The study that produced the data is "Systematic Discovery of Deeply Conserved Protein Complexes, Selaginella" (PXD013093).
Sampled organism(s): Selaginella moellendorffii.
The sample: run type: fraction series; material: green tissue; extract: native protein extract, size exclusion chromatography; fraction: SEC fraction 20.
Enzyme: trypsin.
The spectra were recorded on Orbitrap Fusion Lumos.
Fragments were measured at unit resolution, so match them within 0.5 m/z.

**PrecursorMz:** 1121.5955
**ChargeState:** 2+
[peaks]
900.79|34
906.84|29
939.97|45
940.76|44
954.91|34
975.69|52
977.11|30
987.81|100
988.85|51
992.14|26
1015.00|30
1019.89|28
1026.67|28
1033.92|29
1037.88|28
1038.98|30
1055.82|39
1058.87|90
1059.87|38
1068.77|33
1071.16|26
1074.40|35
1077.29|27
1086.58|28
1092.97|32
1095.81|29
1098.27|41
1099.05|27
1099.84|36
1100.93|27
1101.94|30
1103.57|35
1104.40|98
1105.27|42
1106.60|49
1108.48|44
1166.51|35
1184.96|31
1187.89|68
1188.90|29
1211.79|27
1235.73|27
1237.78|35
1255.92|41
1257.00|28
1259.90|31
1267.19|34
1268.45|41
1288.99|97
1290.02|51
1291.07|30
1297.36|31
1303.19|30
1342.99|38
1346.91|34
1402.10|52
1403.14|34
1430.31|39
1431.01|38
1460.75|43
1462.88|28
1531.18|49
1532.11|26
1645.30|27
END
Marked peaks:
* 900.79 = y8
* 987.81 = y9 +S
* 1058.87 = y10 +A
* 1187.89 = y11 +E
* 1288.99 = y12 +T
* 1402.10 = y13 +L
* 1531.18 = y14 +E
* 954.91 = b8
* 1055.82 = b9 +T
* 1184.96 = b10 +E
* 1255.92 = b11 +A
* 1342.99 = b12 +S
* 1037.88 = b9-H2O
* 988.85 = y9 13C
* 1059.87 = y10 13C
* 1188.90 = y11 13C
* 1257.00 = b11 13C
* 1290.02 = y12 13C
* 1403.14 = y13 13C
* 1532.11 = y14 13C
Peptide: LQDLELELTEASQQAEALIK
Reliability: strong
Other candidates: none
Molecular formula: C97H164N24O36
Calculated mass: 2241.1740 Da
Precursor mass error: +1.1 ppm